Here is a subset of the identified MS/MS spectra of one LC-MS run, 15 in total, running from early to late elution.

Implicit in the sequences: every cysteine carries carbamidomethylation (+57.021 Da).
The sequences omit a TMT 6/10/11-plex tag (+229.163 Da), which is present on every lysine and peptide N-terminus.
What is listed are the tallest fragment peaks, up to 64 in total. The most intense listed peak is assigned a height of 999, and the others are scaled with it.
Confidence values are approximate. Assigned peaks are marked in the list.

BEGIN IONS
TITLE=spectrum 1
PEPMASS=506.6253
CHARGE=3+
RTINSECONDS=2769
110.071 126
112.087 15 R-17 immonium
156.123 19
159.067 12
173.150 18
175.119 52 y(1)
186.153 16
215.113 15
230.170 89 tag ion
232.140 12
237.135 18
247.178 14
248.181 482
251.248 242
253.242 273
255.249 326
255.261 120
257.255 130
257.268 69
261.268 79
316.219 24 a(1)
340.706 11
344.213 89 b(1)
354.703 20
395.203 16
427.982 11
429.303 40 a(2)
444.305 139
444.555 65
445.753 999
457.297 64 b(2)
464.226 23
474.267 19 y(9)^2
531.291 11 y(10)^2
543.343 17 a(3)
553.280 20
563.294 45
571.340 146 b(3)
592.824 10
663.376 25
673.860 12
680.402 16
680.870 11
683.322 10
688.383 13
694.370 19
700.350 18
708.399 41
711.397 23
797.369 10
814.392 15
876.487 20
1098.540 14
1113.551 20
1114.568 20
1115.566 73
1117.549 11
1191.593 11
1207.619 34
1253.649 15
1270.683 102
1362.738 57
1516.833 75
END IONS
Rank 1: NINGVSFVSPVR
Confidence: good
Calculated monoisotopic mass: 1516.8565 Da; Bond coverage: 4 of 11; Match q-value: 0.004; Taxon: Cyprinodon variegatus; Observed mass: 1516.854 Da

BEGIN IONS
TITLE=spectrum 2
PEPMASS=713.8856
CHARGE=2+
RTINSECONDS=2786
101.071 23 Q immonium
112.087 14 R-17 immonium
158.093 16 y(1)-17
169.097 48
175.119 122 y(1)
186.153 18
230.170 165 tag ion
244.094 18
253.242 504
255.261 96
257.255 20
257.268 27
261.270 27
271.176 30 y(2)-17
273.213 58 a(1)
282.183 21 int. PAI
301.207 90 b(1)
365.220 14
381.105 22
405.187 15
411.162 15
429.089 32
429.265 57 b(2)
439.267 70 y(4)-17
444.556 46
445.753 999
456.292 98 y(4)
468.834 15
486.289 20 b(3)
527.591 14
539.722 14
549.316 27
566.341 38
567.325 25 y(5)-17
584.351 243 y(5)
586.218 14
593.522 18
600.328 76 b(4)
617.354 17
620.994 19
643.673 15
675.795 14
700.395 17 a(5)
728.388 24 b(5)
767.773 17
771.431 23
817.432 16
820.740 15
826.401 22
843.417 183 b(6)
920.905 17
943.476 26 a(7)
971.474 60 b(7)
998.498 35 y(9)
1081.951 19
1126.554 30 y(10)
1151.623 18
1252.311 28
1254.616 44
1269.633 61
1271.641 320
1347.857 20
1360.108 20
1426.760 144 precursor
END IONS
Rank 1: AQGNQDQPAIR
Confidence: firm
Calculated monoisotopic mass: 1425.7527 Da; Bond coverage: 8 of 10; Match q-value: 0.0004; Observed mass: 1425.757 Da

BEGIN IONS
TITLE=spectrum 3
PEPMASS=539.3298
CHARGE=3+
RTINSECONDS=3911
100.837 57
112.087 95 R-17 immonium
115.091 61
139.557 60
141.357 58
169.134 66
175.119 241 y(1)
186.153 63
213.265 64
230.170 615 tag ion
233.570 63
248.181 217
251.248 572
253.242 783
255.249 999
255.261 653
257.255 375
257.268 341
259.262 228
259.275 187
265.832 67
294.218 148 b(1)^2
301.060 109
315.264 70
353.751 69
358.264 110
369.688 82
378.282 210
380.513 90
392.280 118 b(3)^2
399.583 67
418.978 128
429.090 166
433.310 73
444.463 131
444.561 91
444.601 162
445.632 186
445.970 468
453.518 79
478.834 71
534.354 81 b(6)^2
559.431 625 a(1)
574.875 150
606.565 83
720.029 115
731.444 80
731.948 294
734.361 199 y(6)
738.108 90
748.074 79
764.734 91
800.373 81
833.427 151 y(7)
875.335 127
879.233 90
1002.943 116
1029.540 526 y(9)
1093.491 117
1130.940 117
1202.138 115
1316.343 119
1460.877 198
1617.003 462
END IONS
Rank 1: KPVVGQCTIR
Confidence: firm
Calculated monoisotopic mass: 1614.9645 Da; Bond coverage: 5 of 9; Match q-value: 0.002; Taxon: Cyprinodon variegatus; Observed mass: 1614.968 Da

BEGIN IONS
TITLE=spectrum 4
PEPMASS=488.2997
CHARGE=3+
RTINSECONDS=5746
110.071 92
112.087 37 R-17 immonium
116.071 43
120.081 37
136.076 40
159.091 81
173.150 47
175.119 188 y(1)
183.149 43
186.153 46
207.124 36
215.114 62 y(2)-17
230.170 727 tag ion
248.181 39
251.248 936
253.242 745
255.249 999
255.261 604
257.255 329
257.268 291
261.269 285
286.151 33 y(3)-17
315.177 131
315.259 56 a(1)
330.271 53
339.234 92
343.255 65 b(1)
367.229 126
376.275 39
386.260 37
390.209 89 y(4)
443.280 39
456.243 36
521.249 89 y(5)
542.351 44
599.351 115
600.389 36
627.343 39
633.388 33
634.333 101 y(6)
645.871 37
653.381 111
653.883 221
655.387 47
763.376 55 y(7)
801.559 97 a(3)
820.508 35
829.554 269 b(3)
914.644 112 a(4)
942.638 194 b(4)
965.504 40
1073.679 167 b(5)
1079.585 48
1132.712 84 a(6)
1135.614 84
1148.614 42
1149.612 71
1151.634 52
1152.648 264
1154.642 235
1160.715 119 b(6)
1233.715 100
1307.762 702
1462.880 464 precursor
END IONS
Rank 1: LKELMSAGR
Confidence: good
Calculated monoisotopic mass: 1461.8743 Da; Bond coverage: 7 of 8; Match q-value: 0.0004; Taxon: Cyprinodon variegatus; Observed mass: 1461.877 Da

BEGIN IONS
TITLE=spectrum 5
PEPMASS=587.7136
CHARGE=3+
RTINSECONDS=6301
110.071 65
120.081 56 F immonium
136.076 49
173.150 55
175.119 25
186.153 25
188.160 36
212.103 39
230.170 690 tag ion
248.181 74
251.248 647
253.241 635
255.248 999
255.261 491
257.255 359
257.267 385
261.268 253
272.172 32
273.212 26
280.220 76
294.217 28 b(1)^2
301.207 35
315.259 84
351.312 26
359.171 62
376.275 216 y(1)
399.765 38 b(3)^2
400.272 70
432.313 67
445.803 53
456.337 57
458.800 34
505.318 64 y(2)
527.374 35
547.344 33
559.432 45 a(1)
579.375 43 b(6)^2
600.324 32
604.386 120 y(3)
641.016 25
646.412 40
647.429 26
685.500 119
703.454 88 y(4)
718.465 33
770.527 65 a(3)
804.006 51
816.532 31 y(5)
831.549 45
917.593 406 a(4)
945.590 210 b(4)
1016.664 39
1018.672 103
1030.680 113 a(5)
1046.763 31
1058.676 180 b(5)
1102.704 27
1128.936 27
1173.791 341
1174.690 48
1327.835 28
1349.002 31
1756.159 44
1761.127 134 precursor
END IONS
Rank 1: KPNFLVVEK
Confidence: good
Calculated monoisotopic mass: 1760.1169 Da; Bond coverage: 7 of 8; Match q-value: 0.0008; Taxon: Cyprinodon variegatus; Observed mass: 1760.119 Da

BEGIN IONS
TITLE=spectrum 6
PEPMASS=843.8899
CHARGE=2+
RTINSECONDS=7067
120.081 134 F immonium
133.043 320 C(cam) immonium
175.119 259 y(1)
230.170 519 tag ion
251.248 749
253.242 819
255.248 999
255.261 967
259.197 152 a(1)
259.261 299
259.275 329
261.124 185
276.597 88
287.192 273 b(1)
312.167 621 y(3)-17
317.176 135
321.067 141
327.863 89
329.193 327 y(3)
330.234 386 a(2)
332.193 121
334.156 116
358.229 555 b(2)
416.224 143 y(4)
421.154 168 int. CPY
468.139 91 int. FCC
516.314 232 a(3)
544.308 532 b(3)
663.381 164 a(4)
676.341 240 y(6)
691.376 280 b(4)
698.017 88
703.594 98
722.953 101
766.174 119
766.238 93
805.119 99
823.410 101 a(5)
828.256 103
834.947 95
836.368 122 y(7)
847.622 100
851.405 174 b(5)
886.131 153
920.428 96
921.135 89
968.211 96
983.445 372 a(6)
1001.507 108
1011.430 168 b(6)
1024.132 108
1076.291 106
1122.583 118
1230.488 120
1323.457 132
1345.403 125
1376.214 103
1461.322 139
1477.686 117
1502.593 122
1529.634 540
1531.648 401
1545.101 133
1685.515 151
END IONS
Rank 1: GAWFCCPYSPGR
Confidence: firm
Calculated monoisotopic mass: 1685.7646 Da; Bond coverage: 9 of 11; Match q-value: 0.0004; Taxon: Cyprinodon variegatus; Observed mass: 1685.765 Da

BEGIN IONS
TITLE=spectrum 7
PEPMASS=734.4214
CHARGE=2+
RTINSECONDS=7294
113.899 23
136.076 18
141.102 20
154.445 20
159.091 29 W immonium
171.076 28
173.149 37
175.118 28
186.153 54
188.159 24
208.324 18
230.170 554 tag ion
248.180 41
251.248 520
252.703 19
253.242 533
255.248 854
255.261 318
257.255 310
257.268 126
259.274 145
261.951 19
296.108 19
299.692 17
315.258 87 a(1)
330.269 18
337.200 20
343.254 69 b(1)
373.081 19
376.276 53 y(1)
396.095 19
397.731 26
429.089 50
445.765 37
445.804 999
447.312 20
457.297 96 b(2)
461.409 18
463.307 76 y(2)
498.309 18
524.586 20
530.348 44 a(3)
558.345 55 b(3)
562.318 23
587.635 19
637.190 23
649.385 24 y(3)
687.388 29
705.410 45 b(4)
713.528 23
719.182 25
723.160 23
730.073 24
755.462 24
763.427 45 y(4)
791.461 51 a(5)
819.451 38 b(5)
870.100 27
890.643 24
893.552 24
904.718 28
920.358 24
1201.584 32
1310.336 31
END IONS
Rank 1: INTFNWSK
Confidence: good
Calculated monoisotopic mass: 1466.8287 Da; Bond coverage: 7 of 7; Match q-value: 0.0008; Observed mass: 1466.828 Da

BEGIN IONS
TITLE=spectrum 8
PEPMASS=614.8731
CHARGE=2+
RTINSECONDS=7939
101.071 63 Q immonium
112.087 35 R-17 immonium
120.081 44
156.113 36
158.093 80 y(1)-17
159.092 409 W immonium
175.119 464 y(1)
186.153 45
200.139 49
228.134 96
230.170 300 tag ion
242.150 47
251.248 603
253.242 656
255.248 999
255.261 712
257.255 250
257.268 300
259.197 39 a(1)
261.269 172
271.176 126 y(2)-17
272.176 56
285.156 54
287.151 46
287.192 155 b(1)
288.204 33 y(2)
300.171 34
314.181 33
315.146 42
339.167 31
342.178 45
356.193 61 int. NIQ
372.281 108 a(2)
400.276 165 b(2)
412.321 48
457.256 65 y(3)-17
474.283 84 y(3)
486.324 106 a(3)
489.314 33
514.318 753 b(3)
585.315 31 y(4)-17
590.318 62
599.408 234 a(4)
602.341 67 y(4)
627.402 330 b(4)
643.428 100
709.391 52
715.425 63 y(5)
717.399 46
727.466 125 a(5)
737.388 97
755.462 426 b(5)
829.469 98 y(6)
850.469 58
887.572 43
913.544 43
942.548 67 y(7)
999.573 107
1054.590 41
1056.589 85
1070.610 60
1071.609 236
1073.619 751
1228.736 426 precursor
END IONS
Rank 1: GLNIQWLR
Confidence: firm
Calculated monoisotopic mass: 1227.7291 Da; Bond coverage: 7 of 7; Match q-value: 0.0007; Observed mass: 1227.732 Da

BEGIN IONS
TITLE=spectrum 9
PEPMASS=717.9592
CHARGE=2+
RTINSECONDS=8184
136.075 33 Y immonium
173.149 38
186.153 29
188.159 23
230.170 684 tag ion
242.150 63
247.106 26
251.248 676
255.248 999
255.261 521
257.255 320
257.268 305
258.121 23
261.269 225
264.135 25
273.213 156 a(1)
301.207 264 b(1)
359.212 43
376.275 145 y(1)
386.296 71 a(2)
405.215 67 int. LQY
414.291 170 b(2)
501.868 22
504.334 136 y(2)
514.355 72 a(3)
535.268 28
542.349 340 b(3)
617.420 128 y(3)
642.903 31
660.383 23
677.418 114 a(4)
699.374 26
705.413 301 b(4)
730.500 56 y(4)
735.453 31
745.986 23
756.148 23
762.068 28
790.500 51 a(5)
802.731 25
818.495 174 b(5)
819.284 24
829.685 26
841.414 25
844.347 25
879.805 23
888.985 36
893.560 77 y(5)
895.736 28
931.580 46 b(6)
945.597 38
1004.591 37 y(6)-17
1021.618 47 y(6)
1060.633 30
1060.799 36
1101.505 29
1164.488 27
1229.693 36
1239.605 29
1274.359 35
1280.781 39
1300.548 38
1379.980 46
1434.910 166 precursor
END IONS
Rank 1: ALQYLLQK
Confidence: firm
Calculated monoisotopic mass: 1433.9012 Da; Bond coverage: 7 of 7; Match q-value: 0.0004; Taxon: Cyprinodon variegatus; Observed mass: 1433.904 Da

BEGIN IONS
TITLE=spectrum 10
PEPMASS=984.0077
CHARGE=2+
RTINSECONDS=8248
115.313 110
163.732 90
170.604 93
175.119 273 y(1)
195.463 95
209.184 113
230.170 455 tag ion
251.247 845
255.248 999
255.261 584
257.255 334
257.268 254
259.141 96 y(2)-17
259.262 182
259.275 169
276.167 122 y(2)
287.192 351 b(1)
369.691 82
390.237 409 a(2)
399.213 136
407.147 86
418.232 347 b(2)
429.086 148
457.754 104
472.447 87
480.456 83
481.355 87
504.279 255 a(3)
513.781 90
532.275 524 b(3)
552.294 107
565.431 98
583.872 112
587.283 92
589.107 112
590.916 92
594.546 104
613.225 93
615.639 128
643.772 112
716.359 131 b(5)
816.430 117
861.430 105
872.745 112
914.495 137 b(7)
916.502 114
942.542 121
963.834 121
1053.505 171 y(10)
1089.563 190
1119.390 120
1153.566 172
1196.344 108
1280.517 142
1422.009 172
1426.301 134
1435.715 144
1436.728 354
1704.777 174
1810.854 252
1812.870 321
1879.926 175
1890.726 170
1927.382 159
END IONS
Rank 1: GMNPSVVAAFGACSLTR
Confidence: good
Calculated monoisotopic mass: 1965.9967 Da; Bond coverage: 7 of 16; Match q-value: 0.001; Taxon: Cyprinodon variegatus; Observed mass: 1966.001 Da

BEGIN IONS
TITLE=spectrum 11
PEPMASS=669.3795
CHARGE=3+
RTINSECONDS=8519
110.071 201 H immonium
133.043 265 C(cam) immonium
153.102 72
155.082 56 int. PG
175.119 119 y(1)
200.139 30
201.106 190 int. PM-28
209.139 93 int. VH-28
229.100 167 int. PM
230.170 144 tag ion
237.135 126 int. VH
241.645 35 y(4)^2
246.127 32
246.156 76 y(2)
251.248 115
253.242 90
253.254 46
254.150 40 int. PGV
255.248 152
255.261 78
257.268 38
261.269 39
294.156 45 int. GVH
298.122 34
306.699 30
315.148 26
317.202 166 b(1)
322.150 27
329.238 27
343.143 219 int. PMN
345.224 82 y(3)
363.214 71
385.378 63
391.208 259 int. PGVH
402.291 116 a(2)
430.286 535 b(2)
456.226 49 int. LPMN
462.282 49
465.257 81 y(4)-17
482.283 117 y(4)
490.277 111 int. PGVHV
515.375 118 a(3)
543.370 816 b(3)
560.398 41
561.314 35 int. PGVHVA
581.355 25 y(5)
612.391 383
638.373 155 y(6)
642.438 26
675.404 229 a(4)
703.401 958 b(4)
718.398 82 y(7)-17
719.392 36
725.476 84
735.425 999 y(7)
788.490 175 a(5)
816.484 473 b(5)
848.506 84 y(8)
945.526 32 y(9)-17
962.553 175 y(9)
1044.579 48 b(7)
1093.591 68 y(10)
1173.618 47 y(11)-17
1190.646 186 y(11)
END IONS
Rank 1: SLICLPMNLPGVHVAR
Confidence: firm
Calculated monoisotopic mass: 2005.1168 Da; Bond coverage: 15 of 15; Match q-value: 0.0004; Taxon: Cyprinodon variegatus; Observed mass: 2005.117 Da

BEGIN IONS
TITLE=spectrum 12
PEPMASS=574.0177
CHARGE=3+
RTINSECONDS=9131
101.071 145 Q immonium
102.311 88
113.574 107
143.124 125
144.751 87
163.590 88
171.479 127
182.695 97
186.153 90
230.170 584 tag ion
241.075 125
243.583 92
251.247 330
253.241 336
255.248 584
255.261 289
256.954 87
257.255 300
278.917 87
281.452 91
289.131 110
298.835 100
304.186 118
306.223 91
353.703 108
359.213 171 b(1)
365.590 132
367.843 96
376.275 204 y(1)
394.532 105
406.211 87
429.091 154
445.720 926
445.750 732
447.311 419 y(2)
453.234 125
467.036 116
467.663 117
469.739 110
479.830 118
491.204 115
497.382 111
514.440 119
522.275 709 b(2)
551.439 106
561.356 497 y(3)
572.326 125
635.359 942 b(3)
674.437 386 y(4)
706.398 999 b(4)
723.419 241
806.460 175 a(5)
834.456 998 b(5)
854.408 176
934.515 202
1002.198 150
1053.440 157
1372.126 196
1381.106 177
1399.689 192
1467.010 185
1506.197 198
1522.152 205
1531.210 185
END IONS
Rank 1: EYIAQVLLNAK
Confidence: firm
Calculated monoisotopic mass: 1719.0337 Da; Bond coverage: 9 of 10; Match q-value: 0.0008; Taxon: Cyprinodon variegatus; Observed mass: 1719.031 Da

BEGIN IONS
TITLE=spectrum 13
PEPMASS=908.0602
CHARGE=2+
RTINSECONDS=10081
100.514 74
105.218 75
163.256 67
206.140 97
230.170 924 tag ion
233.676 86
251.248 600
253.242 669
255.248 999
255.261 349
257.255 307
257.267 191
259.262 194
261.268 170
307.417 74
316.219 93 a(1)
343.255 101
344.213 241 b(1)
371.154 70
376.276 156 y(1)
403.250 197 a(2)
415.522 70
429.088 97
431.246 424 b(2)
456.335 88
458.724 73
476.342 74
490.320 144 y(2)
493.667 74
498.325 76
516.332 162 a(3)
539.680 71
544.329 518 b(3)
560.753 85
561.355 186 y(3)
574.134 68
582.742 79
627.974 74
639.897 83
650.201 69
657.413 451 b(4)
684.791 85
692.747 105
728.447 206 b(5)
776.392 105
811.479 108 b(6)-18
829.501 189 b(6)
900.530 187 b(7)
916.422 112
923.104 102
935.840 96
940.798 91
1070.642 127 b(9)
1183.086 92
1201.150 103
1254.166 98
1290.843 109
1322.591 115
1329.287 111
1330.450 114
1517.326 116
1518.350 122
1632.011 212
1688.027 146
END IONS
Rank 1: NSLLATAVALAANK
Confidence: firm
Calculated monoisotopic mass: 1814.1031 Da; Bond coverage: 11 of 13; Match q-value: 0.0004; Taxon: Cyprinodon variegatus; Observed mass: 1814.106 Da

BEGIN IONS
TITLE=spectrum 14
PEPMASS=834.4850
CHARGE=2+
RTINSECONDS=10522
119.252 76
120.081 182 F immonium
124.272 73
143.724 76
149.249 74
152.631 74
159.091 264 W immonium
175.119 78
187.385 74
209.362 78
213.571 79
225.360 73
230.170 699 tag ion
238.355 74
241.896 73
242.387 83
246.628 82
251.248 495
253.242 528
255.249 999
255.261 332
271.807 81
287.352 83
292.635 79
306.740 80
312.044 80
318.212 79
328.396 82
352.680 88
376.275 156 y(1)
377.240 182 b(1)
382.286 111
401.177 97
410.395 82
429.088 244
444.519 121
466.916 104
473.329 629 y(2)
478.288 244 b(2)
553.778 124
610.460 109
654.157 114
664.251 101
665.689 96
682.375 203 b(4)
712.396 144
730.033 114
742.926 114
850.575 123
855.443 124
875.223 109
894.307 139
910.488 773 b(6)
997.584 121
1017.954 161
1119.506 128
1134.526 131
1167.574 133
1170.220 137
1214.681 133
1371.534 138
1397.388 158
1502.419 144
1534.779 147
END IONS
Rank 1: FTFGLDWVPK
Confidence: good
Calculated monoisotopic mass: 1666.9489 Da; Bond coverage: 6 of 9; Observed mass: 1666.955 Da

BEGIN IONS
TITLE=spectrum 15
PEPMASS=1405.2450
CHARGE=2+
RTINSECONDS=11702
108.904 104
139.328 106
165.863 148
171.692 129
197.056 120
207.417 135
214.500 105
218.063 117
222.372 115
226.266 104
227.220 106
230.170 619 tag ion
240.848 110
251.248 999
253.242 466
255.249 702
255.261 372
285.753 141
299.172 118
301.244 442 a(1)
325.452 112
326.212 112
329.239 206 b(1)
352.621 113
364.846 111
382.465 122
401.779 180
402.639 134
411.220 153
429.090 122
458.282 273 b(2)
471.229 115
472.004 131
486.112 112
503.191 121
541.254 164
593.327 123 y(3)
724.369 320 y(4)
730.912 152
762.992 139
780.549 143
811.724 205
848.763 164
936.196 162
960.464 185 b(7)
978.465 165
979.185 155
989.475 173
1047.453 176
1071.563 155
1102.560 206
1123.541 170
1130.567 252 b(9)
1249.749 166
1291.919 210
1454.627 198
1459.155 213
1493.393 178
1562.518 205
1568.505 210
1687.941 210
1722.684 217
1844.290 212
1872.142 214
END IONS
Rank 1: VEPGSTCAVFGLGAVGLAAVMGCK
Confidence: good
Calculated monoisotopic mass: 2808.4742 Da; Bond coverage: 6 of 23; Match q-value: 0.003; Observed mass: 2808.475 Da

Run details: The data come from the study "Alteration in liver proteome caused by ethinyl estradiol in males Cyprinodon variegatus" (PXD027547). The sample analysed here came from Cyprinodon variegatus. Conditions of this sample: run type: fraction series; material: liver; sex: male; TMT mix: 5 ethinyl estradiol 100 ng/L pools and 5 solvent control (DMSO) pools; time: 7 days exposure. enzyme=trypsin. Instrument = LTQ Orbitrap Elite.